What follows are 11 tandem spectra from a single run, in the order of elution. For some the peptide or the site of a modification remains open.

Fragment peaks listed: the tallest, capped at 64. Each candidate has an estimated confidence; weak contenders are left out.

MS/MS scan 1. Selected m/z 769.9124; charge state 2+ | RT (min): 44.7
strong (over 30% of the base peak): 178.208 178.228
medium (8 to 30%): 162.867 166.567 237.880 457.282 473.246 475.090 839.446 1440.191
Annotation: 457.282 = y5; 839.446 = y9
Assignment: SSPSVK[GG]PAVDPAAAK
Chance of being right: 55%
Other candidates: SSPSVKPAVDPAAAK[GG] [5%]

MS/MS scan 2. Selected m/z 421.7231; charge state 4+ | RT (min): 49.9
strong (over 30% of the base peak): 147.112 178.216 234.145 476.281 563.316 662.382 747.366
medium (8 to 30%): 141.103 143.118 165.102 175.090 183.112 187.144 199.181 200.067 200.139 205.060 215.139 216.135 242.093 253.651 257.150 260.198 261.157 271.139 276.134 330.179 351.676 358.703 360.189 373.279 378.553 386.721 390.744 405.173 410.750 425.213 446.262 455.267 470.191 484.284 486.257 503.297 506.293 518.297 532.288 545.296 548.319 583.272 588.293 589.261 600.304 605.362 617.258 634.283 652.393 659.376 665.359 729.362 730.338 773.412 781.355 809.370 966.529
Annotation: 147.112 = y1 +K; 234.145 = y2 +S; 476.281 = y3 +K[GG]; 563.316 = y4 +S; 662.382 = y5 +V; 486.257 = b4; 600.304 = b5 +N; 747.366 = b6 +F; 216.135 = y2-H2O; 545.296 = y4-H2O; 773.412 = y6-NH3; 386.721 = y6-H2O 2+; 583.272 = b5-NH3; 729.362 = b6-H2O; 730.338 = b6-NH3
Assignment: IKEDNFFQVSK[GG]SK
Chance of being right: 99%
PTMs: a diglycine remnant of ubiquitin on K11; Explained intensity: 35%; Bond coverage: 8 of 12; Source protein: Riboflavin kinase (RFK, Q969G6)

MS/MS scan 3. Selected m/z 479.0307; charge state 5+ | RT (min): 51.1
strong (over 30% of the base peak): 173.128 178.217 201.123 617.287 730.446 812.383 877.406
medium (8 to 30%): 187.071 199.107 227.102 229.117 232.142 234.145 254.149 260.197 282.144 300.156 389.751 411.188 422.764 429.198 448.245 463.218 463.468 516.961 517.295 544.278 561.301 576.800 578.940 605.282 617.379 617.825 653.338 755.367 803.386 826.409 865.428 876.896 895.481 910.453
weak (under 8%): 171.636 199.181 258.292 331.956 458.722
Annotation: 234.145 = y2 +SK; 561.301 = y8 2+; 812.383 = y12 2+; 876.896 = y13 2+ +E; 617.287 = y14 3+ +P; 187.071 = b2 +EG; 300.156 = b3 +L; 429.198 = b4 +E; 282.144 = b3-H2O; 411.188 = b4-H2O
Assignment: EGLELPEDEEEKK[GG]KMEESK
Chance of being right: 45%
Other candidates: EGLELPEDEEEK[GG]KKMEESK [30%]; EGLELPEDEEEKKK[GG]MEESK [15%]

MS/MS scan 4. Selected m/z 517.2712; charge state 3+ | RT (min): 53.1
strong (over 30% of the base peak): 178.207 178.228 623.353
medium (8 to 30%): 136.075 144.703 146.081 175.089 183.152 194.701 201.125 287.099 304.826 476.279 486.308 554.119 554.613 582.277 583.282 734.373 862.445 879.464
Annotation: 476.279 = y3 +SK[GG]K; 623.353 = y4 +F; 879.464 = y6 +QQ; 287.099 = b3 +DGN; 734.373 = y5-NH3; 862.445 = y6-NH3
Assignment: DGNITGIQQFSK[GG]K
Chance of being right: 80%
Other candidates: DGNITGIQQFSKK[GG] [5%]
Source protein: Chromodomain-helicase-DNA-binding protein 8 (CHD8, Q9HCK8)

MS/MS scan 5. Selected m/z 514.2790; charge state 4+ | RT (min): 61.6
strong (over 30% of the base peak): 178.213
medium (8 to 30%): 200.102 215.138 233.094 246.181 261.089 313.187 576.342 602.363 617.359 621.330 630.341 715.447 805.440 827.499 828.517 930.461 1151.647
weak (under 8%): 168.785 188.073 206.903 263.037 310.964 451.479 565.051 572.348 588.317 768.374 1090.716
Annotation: 246.181 = y2 +VK; 617.359 = y5 +KQD; 827.499 = y7 +PI; 576.342 = y10 2+ +PLN; 805.440 = y13 2+ +TK[GG]D; 261.089 = b2 +ME; 233.094 = a2
Assignment: MEIATK[GG]DPLNPIKQDVK
Chance of being right: 90%
PTMs: a diglycine remnant of ubiquitin on K6; Explained intensity: 26%; Bond coverage: 6 of 16; Source protein: Inorganic pyrophosphatase (PPA1, Q15181)

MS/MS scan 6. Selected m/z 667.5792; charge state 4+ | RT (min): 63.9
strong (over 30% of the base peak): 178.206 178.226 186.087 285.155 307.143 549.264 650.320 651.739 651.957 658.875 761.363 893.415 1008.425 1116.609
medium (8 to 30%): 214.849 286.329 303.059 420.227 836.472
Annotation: 307.143 = y2 +C[Carbamidomethyl]K; 420.227 = y3 +I; 549.264 = y4 +E; 650.320 = y5 +T; 893.415 = y7 +DQ; 1008.425 = y8 +D; 186.087 = b2 +GQ; 285.155 = b3 +V
Assignment: GQVAK[GG]KEDLISAFGTDDQTEIC[Carbamidomethyl]K
Chance of being right: 45%
Other candidates: GQVAKK[GG]EDLISAFGTDDQTEIC[Carbamidomethyl]K [40%]
Source protein: Ribosome maturation protein SBDS (SBDS, Q9Y3A5)

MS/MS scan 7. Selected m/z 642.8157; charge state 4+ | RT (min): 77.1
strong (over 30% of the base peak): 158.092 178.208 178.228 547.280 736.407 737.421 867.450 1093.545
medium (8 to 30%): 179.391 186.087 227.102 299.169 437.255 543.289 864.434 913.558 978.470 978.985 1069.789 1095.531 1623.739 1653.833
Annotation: 437.255 = y3 +VYR; 736.407 = y5 +GK[GG]; 867.450 = y6 +M; 1093.545 = y8 +PE; 547.280 = y8 2+; 978.470 = y15 2+; 186.087 = b2 +NA; 158.092 = a2; 227.102 = int(EP); 299.169 = int(NAI)
Assignment: NAENAIEALKEYEPEMGK[GG]VYR
Chance of being right: 90%
PTMs: a diglycine remnant of ubiquitin on K18; Explained intensity: 50%; Bond coverage: 6 of 20

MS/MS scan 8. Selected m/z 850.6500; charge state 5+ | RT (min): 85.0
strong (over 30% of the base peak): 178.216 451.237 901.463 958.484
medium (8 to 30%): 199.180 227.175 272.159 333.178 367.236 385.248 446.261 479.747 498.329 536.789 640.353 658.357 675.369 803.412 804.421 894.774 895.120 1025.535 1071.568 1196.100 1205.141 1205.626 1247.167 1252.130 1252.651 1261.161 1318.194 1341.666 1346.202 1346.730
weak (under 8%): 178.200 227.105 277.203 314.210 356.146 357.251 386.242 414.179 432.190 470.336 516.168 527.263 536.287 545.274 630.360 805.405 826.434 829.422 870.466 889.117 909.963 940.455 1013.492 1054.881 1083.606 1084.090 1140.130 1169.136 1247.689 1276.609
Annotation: 333.178 = y3 +GEK; 446.261 = y4 +I; 675.369 = y6 +TQ; 901.463 = y8 +PE; 451.237 = y8 2+; 958.484 = y9 +G; 479.747 = y9 2+; 1071.568 = y10 +I; 536.287 = y10 2+; 227.175 = b2 +LL; 314.210 = b3 +S; 385.248 = b4 +A; 498.329 = b5 +L; 658.357 = b6 +C[Carbamidomethyl]; 1013.492 = b9 +PEE; 367.236 = b4-H2O; 640.353 = b6-H2O; 199.180 = a2; 357.251 = a4; 470.336 = a5; 227.105 = int(PE); 272.159 = int(LSA); 356.146 = int(PEE); 432.190 = int(SALC[Carbamidomethyl]); 536.789 = y10 2+ 13C
Assignment: LLSALC[Carbamidomethyl]PEEPPVHSSAQIVSK[GG]HLVGVDSLIGPETQIGEK
Chance of being right: 90%
PTMs: carbamidomethylation on C6 and a diglycine remnant of ubiquitin on K21; Explained intensity: 54%; Bond coverage: 12 of 38; Source protein: Translation initiation factor eIF2B subunit gamma (EIF2B3, Q9NR50)

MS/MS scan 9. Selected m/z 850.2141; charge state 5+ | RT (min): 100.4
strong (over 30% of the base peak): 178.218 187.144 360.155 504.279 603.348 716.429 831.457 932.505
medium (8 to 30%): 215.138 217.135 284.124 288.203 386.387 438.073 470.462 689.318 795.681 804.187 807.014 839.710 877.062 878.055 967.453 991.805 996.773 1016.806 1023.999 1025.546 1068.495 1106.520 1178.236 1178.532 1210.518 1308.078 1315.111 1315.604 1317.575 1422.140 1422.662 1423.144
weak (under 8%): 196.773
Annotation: 288.203 = y2 +LR; 504.279 = y4 +SE; 603.348 = y5 +V; 716.429 = y6 +I; 831.457 = y7 +D; 932.505 = y8 +T; 215.138 = b2 +TL; 1106.520 = b17-NH3 2+; 1308.078 = b21-H2O 2+; 187.144 = a2; 284.124 = int(PAD); 360.155 = int(PFD); 689.318 = int(PFDLTD)
Assignment: TLPADQK[GG]PEC[Carbamidomethyl]RPYWEKDDASMPLPFDLTDIVSELR
Chance of being right: 40%
Other candidates: TLPADQKPEC[Carbamidomethyl]RPYWEK[GG]DDASMPLPFDLTDIVSELR [20%]

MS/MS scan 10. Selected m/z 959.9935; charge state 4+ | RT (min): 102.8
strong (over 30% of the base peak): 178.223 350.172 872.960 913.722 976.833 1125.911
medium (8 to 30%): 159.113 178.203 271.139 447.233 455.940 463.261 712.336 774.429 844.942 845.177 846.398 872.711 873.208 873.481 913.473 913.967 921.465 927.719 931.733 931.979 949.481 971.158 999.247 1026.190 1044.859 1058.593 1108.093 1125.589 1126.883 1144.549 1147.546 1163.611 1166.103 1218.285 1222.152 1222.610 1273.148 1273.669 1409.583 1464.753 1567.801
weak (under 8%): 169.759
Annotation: 774.429 = y6; 873.481 = y7 +V; 1058.593 = y9 +GQ; 1108.093 = y18 2+; 1222.152 = y20 2+ +LD; 1464.753 = y25 2+; 976.833 = y25 3+; 1044.859 = y27 3+ +GF; 1125.589 = y28 3+ +K[GG]; 872.711 = y29 4+ +I; 913.473 = y30 4+ +Y; 350.172 = b3 +SVY; 463.261 = b4 +I; 1222.610 = b10; 921.465 = y15-NH3 2+; 159.113 = a2; 872.960 = y29 4+ 13C; 873.208 = y29 4+ 13C2; 913.722 = y30 4+ 13C; 913.967 = y30 4+ 13C2
Assignment: SVYIK[GG]GFPTDATLDDIKEWLEDKGQVLNIQMR
Chance of being right: 90%
PTMs: a diglycine remnant of ubiquitin on K5; Explained intensity: 45%; Bond coverage: 11 of 31; Source protein: Lupus La protein (SSB, P05455)

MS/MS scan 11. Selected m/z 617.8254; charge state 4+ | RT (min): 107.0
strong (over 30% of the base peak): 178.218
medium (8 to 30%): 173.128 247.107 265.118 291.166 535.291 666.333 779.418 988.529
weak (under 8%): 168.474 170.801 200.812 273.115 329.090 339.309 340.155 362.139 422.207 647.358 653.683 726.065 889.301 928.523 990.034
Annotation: 291.166 = y3 +SGK; 422.207 = y4 +M; 535.291 = y5 +L; 666.333 = y6 +M; 779.418 = y7 +L; 988.529 = y16 2+; 726.065 = y18 3+ +SL; 362.139 = b3-H2O; 265.118 = a2
Assignment: EYSLEEVKELLNK[GG]LMLMSGK
Chance of being right: 65%
Other candidates: EYSLEEVK[GG]ELLNKLMLMSGK [25%]
Source protein: E3 ubiquitin-protein ligase RNF213 (RNF213, Q63HN8)

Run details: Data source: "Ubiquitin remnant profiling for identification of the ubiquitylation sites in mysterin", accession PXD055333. Sample origin: Homo sapiens. Sample conditions: strain: HEK293T; material: cells; genotype: mysterin RING finger mutant (H4014N) overexpression; extract: K-ε-GG ubiquitin remnant peptide enrichment. The peptides come from proteins digested with trypsin. Spectra were acquired by HCD fragmentation; the instrument was Orbitrap Fusion Lumos.